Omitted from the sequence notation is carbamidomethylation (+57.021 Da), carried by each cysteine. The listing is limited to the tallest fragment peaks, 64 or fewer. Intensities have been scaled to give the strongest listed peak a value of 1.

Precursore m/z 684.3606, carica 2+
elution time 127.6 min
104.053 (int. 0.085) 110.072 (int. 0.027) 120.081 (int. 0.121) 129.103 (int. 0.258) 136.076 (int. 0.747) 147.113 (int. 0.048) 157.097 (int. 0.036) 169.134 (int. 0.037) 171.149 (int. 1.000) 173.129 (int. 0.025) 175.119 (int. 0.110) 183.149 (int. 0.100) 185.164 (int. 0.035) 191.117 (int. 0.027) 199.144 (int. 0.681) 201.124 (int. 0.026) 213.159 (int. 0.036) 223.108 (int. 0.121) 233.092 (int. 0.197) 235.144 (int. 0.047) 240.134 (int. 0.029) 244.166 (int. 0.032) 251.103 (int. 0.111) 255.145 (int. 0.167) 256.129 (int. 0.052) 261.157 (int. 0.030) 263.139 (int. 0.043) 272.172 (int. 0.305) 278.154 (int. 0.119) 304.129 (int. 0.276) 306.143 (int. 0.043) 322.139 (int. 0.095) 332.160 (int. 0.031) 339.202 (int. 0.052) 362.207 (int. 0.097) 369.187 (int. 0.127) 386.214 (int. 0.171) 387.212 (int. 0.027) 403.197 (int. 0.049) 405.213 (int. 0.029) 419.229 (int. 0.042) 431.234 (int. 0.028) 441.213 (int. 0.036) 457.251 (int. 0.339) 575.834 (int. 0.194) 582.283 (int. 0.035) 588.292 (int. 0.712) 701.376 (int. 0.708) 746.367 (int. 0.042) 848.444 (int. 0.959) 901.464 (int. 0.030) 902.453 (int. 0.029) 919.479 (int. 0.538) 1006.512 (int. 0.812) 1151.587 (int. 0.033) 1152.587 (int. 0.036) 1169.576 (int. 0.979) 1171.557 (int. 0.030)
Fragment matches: 175.119 is y1 +R, 272.172 is y2 +P, 386.214 is y3 +N, 457.251 is y4 +A, 588.292 is y5 +M, 701.376 is y6 +L, 848.444 is y7 +F, 919.479 is y8 +A, 1006.512 is y9 +S, 1169.576 is y10 +Y, 199.144 is b2 +VV, 362.207 is b3 +Y, 255.145 is y2-NH3, 369.187 is y3-NH3, 902.453 is y8-NH3, 171.149 is a2, 223.108 is int. YS-CO, 233.092 is int. YS-H2O, 235.144 is int. VY-CO, 251.103 is int. YS, 263.139 is int. VY, 304.129 is int. YSA-H2O, 306.143 is int. SAF, 322.139 is int. YSA, 419.229 is int. SAFL, 104.053 is M immonium, 120.081 is F immonium, 136.076 is Y immonium
Hits:
  VVYSAFLMANPR: near certain
Mods: none
Elemental formula: C63H98N16O16S
Backbone bonds with an ion: 10 of 11
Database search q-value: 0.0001

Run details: Enzymatic digestion was performed using trypsin. The data come from Q Exactive.